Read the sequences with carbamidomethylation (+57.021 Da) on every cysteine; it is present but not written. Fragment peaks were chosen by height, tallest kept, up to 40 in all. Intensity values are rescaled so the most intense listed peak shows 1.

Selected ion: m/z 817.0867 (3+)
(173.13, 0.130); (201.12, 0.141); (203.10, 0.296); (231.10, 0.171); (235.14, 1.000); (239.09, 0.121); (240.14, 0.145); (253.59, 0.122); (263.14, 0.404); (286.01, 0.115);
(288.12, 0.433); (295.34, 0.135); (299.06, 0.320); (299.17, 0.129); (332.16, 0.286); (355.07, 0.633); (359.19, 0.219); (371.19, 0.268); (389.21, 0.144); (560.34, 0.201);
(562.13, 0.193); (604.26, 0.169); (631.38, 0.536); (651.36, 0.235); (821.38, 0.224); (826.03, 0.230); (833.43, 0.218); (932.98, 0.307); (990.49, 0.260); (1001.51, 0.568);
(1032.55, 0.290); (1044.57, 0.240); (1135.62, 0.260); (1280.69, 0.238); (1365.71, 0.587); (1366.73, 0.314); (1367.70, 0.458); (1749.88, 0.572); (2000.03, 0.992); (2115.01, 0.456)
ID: TEGVTVLGDDVEVKNEIYVNGAK
Assignment confidence: probable
PTMs: none | Elemental formula: C106H173N27O39 | Calculated monoisotopic mass: 2448.2384 Da | Mass error: -0.1 ppm | Explained intensity: 20% | From protein: Mannose-1-phosphate guanyltransferase (MPG1, O93827) | Residues: 322-344 | Precursor neutral mass: 2448.238 Da | Order not shown by the fragments: T1-E2, V4-L7, G8-V13, K14-I17, Y18-V19, N20-K23
Labelled peaks:
* 201.12 = y(2)-NH3
* 203.10 = a(2)
* 231.10 = b(2)
* 288.12 = b(3)
* 389.21 = y(4)
* 651.36 = y(6)
* 990.49 = y(9)-NH3
* 1135.62 = y(10)
* 1749.88 = y(16)

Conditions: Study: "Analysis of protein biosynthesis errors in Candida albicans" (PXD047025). This sample is of Candida albicans origin. Experimental condition: strain: T0; genotype: wild type; material: cells; medium: YPD; time: exponential phase (OD 1.0-1.5). Proteins were cut into peptides with trypsin. Instrument | Q Exactive.